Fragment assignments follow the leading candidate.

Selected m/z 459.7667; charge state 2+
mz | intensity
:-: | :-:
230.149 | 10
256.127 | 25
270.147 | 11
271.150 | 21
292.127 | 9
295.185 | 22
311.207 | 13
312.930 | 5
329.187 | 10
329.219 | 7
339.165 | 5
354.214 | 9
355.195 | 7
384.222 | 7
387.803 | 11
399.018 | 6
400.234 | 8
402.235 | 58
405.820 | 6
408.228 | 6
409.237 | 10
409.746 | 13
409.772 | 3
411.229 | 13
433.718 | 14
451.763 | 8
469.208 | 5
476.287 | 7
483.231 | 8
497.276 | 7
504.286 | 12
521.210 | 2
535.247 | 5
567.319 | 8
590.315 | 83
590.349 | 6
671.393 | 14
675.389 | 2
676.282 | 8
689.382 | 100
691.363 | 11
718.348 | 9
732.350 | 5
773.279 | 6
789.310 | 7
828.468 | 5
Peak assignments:
* 402.24 = y4
* 590.32 = y6 +ST
* 689.38 = y7 +V
* 409.24 = y8^2 +K
* 230.15 = b2 +TK
* 329.22 = b3 +V
* 384.22 = y4-H2O
* 400.23 = y8-H2O^2
* 311.21 = b3-H2O
* 256.13 = PAS internal
* 270.15 = TPA internal
Interpretation: TKVSTPASK (confidence 99%)
Modifications: none; Formula: C39H71N11O14; Monoisotopic mass: 917.5182 Da; Precursor error: +0.7 ppm; Matched intensity: 53%; Cleavages seen: 4 of 8; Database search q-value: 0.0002; Taxon: Brucella abortus; Stretches of unproven order: S4-T5, P6-K9

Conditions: Organism(s): Brucella abortus. Digested with trypsin. Measured on timsTOF Pro.